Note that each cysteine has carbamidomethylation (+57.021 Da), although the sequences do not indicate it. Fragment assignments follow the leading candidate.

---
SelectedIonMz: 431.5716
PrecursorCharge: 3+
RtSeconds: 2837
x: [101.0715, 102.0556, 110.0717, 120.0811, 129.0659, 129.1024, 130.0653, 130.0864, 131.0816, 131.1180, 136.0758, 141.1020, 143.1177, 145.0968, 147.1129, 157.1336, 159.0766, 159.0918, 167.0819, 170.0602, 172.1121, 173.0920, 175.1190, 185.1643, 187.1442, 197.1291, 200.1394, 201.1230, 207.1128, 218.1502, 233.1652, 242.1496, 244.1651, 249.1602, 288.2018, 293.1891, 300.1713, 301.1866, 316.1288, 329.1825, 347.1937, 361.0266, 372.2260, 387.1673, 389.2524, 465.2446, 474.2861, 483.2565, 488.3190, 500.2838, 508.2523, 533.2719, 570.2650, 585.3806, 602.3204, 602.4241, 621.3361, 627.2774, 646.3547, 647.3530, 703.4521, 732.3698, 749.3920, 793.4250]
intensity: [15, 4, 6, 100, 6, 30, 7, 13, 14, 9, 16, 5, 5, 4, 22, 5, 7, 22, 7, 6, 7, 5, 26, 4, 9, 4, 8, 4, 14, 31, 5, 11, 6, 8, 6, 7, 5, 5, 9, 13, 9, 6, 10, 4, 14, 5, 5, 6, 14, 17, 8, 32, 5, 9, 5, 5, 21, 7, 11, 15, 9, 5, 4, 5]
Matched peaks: y1 +K 147.1129 | y2 +A 218.1502 | y3 +E 347.1937 | y4 +W 533.2719 | y5 +L 646.3547 | y6 +F 793.4250 | b2 +KA 200.1394 | b3 +T 301.1866 | b4 +A 372.2260 | b5 +Q 500.2838 | b6 +F 647.3530 | y1-H2O 129.1024 | y1-NH3 130.0864 | y2-NH3 201.1230 | y3-H2O 329.1825 | b5-NH3 483.2565 | b8-NH3(2+) 465.2446 | internal AT-CO 145.0968 | internal AT 173.0920 | internal LW 300.1713 | internal WE 316.1288 | internal WEA 387.1673 | immonium Q 101.0715 | immonium E 102.0556 | immonium F 120.0811 | immonium W 159.0918
Peptide call: KATAQFLWEAK (very strong)
Modified residues: none
Formula: C61H93N15O16
Share of listed intensity explained: 56%
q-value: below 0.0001
Protein match: Type IV pilus assembly protein PilC (pilC, Q1D0A0)
Residues: 14-24
Organism: Myxococcus xanthus
Residues whose order the peaks leave open: K1-A2

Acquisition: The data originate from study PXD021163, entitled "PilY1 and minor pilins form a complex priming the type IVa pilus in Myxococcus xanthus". Taxonomy: Myxococcus xanthus DK 1622. Conditions of this sample: strain: DK1622 derivative. Proteolytic enzyme: trypsin. These spectra were measured on Q Exactive.